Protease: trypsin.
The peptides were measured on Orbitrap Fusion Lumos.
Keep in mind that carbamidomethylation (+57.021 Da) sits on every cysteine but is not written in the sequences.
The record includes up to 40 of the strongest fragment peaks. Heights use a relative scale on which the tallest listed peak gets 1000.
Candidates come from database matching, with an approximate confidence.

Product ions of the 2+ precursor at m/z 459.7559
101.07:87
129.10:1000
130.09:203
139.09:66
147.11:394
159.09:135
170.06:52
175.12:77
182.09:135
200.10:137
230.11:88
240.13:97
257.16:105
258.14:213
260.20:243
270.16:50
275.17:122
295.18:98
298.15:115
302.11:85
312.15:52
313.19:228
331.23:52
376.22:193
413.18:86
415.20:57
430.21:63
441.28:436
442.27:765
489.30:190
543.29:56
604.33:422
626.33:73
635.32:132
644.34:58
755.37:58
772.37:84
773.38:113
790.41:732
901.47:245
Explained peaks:
147.11 → y1+ +K
275.17 → y2+ +Q
376.22 → y3+ +T
489.30 → y4+ +L
604.33 → y5+ +D
790.41 → y6+ +W
430.21 → b3+ +KWD
543.29 → b4+ +L
644.34 → b5+ +T
129.10 → y1-H2O+
130.09 → y1-NH3+
257.16 → y2-H2O+
258.14 → y2-NH3+
773.38 → y6-NH3+
298.15 → b2-NH3+
413.18 → b3-NH3+
626.33 → b5-H2O+
755.37 → b6-NH3+
230.11 → internal TQ
302.11 → internal WD
415.20 → internal WDL
101.07 → immonium Q
159.09 → immonium W
Proposed sequence: KWDLTQK - confident
Modified residues: none
Molecular formula: C42H67N11O12
Mass error: +0.2 ppm
Intensity explained: 61%
Bond coverage: 6 of 6
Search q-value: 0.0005
Observed mass: 917.497 Da
Residues the ladder does not order: none